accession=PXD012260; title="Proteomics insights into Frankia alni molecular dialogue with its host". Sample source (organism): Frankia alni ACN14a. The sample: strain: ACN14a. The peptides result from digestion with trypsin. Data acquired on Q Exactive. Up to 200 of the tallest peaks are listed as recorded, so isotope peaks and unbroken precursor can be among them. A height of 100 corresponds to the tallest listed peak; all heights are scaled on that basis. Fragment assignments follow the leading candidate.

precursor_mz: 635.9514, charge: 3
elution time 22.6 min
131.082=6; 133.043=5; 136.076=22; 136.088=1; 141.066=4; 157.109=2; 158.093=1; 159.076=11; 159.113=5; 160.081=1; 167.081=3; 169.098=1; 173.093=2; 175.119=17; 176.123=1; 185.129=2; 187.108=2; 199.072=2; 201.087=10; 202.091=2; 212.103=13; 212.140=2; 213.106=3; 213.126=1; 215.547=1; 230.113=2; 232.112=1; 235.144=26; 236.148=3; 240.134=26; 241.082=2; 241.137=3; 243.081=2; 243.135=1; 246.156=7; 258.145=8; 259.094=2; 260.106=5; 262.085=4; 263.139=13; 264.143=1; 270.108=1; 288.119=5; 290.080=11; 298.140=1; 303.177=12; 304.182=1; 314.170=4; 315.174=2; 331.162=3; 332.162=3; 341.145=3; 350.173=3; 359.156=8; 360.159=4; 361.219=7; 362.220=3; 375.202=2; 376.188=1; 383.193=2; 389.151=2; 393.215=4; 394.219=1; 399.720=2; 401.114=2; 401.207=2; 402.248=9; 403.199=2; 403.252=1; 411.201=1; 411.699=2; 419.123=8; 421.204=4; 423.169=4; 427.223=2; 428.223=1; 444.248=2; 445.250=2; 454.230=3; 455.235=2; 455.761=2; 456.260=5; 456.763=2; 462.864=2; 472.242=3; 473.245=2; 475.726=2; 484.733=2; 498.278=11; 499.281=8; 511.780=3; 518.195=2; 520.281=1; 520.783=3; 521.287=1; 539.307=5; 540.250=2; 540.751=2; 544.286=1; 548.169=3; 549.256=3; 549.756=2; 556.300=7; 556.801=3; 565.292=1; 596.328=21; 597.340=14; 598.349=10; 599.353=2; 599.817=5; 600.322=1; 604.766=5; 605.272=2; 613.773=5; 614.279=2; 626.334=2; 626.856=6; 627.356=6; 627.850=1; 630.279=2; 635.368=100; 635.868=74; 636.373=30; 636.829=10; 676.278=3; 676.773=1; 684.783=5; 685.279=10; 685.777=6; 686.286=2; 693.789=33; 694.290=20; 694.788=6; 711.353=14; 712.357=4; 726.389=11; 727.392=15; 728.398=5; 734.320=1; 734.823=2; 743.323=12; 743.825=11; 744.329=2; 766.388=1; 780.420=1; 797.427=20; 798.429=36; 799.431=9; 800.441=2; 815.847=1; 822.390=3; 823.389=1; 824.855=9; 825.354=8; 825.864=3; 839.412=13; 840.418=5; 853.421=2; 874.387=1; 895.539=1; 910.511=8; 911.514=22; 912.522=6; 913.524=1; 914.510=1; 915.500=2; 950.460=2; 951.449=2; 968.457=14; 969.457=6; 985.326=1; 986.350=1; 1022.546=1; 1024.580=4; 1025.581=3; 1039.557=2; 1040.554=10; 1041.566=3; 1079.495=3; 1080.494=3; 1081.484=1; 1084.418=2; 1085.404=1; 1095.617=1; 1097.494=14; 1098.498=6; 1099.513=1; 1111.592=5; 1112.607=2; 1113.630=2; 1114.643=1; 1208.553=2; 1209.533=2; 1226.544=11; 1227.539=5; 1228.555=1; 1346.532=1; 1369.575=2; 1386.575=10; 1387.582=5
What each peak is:
- y1, 175.119
- y2, 303.177
- y3, 402.248
- y4, 539.307
- y5, 596.328
- y6, 711.353
- y7, 839.412
- y8, 968.457
- y8 2+, 484.733
- y9, 1097.494
- y9 2+, 549.256
- y10, 1226.544
- y10 2+, 613.773
- y11, 1386.575
- y11 2+, 693.789
- y12 2+, 743.323
- y13 2+, 824.855
- y14 2+, 874.387
- b2, 159.076
- b3, 258.145
- b4, 421.204
- b5, 520.281
- y1-H2O, 157.109
- y1-NH3, 158.093
- y7-NH3, 822.390
- y7-H2O 2+, 411.201
- y7-NH3 2+, 411.699
- y8-H2O 2+, 475.726
- y9-H2O, 1079.495
- y9-H2O 2+, 540.250
- y10-H2O 2+, 604.766
- y11-H2O 2+, 684.783
- y11-NH3 2+, 685.279
- y12-H2O 2+, 734.320
- y13-H2O 2+, 815.847
- b2-H2O, 141.066
- b3-H2O, 240.134
- b4-H2O, 403.199
- a2, 131.082
- a4, 393.215
- parent-NH3 3+, 630.279
- SV-CO internal, 159.113
- SV-H2O internal, 169.098
- SV internal, 187.108
- VC(cam)-CO internal, 232.112
- VY-CO internal, 235.144
- EE-H2O internal, 241.082
- EE internal, 259.094
- VC(cam) internal, 260.106
- C(cam)E-CO internal, 262.085
- VY internal, 263.139
- C(cam)E internal, 290.080
- SVY-H2O internal, 332.162
- SVY internal, 350.173
- VC(cam)E internal, 389.151
- C(cam)EE-H2O internal, 401.114
- C(cam)EE internal, 419.123
- YVC(cam) internal, 423.169
- VC(cam)EE internal, 518.195
- C(cam)EEE internal, 548.169
- immonium C(cam), 133.043
- immonium Y, 136.076
- b2 isotope, 160.081
- y1 isotope, 176.123
- VY-CO internal isotope, 236.148
- b3-H2O isotope, 241.137
- VY internal isotope, 264.143
- y2 isotope, 304.182
- a4 isotope, 394.219
- y3 isotope, 403.252
- y9-H2O 2+ isotope, 540.751
- y9 2+ isotope, 549.756
- y10-H2O 2+ isotope, 605.272
- y10 2+ isotope, 614.279
- y11-NH3 2+ isotope, 685.777
- y11 2+ isotope, 694.290
- y11 2+ 2nd isotope, 694.788
- y6 isotope, 712.357
- y12-H2O 2+ isotope, 734.823
- y12 2+ isotope, 743.825
- y12 2+ 2nd isotope, 744.329
- y7-NH3 isotope, 823.389
- y13 2+ isotope, 825.354
- y7 isotope, 840.418
- y8 isotope, 969.457
- y9-H2O isotope, 1080.494
- y9 isotope, 1098.498
- y10 isotope, 1227.539
- y11 isotope, 1387.582
Best hit: ASVYVC(cam)EEEQDGHVQR, confident, 99%
Formula: C78H120N24O30S
Calculated monoisotopic mass: 1904.8323 Da
Bonds covered: 14 of 15
Taxon: Frankia alni
Observed mass: 1904.832 Da
Order not shown by the fragments: A1-S2
Looks chimeric with: ASAELAEVHSVR, 2+, precursor 634.83. Ions: b3 230.113, b4 359.156, y3 361.219, b5 472.242, y4 498.278, y6 726.389, y7 797.427, y8 910.511, y9 1039.557